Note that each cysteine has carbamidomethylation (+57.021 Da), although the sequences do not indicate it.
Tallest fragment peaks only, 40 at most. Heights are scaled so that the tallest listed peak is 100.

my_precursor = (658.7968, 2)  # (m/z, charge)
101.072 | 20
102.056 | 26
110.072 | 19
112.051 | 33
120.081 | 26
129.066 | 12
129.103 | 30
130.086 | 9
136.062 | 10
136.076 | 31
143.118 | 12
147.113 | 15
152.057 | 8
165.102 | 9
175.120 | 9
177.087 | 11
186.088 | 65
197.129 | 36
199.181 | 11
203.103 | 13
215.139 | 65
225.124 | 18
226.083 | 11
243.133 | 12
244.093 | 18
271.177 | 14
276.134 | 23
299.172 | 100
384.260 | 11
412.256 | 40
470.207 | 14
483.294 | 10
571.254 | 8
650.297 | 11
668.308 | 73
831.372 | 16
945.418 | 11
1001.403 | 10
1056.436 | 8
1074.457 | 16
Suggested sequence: EIENYPTCYK, confident, 99%
Modified residues: only the fixed ones
Elemental formula: C58H85N13O20S
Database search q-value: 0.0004
From protein: Gamma-soluble NSF attachment protein (Napg, Q9CWZ7)
Location: 186-195
Organism: Mus musculus
Neutral mass: 1315.579 Da
Residues whose order the peaks leave open: E1-I2, C8-Y9
Peaks accounted for:
101.072 | 20 ?
102.056 | 26 a1
110.072 | 19 ?
112.051 | 33 ?
120.081 | 26 ?
129.066 | 12 ?
129.103 | 30 y1-H2O
130.086 | 9 y1-NH3
136.062 | 10 ?
136.076 | 31 immonium Y
143.118 | 12 ?
147.113 | 15 y1
152.057 | 8 ?
165.102 | 9 ?
175.120 | 9 ?
177.087 | 11 ?
186.088 | 65 ?
197.129 | 36 ?
199.181 | 11 ?
203.103 | 13 ?
215.139 | 65 a2
225.124 | 18 b2-H2O
226.083 | 11 ?
243.133 | 12 b2
244.093 | 18 ?
271.177 | 14 ?
276.134 | 23 ?
299.172 | 100 ?
384.260 | 11 ?
412.256 | 40 ?
470.207 | 14 y3
483.294 | 10 ?
571.254 | 8 y4
650.297 | 11 y5-H2O
668.308 | 73 y5
831.372 | 16 y6
945.418 | 11 y7
1001.403 | 10 ?
1056.436 | 8 ?
1074.457 | 16 y8

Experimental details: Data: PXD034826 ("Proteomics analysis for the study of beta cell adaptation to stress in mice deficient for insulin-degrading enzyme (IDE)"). Origin (species): Mus musculus. Recorded for this sample: strain: NOD; material: pancreatic islets. The protein sample was treated with trypsin for digestion. Which instrument? timsTOF. Charge deconvolution was applied to those fragments whose charge was readable.